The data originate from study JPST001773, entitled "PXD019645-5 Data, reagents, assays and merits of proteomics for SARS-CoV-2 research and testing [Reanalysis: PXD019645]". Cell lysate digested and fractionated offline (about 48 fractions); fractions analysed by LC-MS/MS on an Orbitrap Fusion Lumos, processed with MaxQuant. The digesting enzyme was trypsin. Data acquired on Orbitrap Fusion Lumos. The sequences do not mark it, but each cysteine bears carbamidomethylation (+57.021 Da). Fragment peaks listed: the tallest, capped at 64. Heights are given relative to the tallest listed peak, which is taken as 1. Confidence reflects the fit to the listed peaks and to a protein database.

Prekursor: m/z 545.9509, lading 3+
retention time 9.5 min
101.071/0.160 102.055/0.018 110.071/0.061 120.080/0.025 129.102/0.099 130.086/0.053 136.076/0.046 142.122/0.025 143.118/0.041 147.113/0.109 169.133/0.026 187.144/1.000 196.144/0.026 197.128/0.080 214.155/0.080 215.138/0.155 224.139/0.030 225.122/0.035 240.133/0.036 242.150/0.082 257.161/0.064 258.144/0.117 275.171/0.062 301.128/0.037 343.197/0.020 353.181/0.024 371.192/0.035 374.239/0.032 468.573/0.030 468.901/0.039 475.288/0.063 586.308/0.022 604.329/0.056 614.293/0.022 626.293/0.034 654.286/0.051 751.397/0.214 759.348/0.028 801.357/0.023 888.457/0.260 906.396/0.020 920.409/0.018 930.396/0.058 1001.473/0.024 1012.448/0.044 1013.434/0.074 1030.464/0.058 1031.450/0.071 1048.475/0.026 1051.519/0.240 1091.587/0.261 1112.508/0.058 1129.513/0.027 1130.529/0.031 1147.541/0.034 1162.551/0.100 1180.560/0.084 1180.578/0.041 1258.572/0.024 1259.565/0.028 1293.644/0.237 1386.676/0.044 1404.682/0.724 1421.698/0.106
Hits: {"TLQLEYHFETVQK": 0.50, "TLQIEYHFETVQK": 0.50}
These differ only by I and L, which have the same mass.
Measured neutral mass: 1634.831 Da
What each peak is, taking the likeliest candidate:
y1 147.11
y2 275.17
y3 374.24
y4 475.29
y5 604.33
y6 751.40
y7 888.46
y8 1051.52
y9 1180.56
y10 1293.64
y11 1421.70
b2 215.14
b3 343.20
y1-H2O 129.10
y1-NH3 130.09
y2-H2O 257.16
y2-NH3 258.14
y9-H2O 1162.55
y11-NH3 1404.68
b2-H2O 197.13
a2 187.14
LQ-CO internal 214.16
LQ internal 242.15
YH internal 301.13
QLE-H2O internal 353.18
QLE internal 371.19
immonium Q 101.07
immonium E 102.06
immonium H 110.07
immonium F 120.08
immonium Y 136.08